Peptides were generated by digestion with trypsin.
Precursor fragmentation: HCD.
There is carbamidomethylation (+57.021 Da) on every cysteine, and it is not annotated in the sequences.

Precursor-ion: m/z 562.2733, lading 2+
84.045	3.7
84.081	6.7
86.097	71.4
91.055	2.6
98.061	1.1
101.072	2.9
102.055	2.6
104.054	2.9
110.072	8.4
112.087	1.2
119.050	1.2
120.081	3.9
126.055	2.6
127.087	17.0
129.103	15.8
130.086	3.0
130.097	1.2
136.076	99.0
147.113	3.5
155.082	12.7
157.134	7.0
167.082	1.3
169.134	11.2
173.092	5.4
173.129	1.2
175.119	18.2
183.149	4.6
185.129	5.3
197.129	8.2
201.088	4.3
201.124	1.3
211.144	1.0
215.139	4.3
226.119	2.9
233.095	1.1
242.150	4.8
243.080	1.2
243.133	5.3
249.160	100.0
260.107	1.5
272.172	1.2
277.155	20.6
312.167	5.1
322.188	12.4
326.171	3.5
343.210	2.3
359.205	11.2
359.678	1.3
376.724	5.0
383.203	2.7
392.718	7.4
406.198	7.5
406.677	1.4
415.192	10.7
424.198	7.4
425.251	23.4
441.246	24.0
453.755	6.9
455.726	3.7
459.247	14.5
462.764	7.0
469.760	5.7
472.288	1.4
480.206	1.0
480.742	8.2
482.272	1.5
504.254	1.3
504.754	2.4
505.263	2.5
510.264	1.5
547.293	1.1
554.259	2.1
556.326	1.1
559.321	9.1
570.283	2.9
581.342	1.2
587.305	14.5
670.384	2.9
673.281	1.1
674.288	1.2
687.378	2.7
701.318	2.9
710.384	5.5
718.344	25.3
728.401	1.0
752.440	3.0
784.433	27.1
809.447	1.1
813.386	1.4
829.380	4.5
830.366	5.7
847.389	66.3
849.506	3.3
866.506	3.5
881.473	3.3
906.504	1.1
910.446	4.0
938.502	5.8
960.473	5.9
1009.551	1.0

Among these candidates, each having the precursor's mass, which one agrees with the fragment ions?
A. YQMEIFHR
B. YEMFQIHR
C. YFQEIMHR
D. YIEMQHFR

Candidate D.

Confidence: very high, 99%
Peak identities:
m/z 175.119: y1
m/z 322.188: y2
m/z 459.247: y3
m/z 587.305: y4
m/z 718.344: y5
m/z 359.678: y5 2+
m/z 847.389: y6
m/z 424.198: y6 2+
m/z 960.473: y7
m/z 480.742: y7 2+
m/z 277.155: b2
m/z 406.198: b3
m/z 570.283: y4-NH3
m/z 701.318: y5-NH3
m/z 829.380: y6-H2O
m/z 830.366: y6-NH3
m/z 415.192: y6-H2O 2+
m/z 249.160: a2
m/z 215.139: internal-IE-CO
m/z 243.133: internal-IE
m/z 260.107: internal-MQ
m/z 84.045: Imm-E-H2O
m/z 86.097: Imm-L/I
m/z 101.072: Imm-Q
m/z 102.055: Imm-E
m/z 104.054: Imm-M
m/z 110.072: Imm-H
m/z 112.087: Imm-R-NH3
m/z 120.081: Imm-F
m/z 136.076: Imm-Y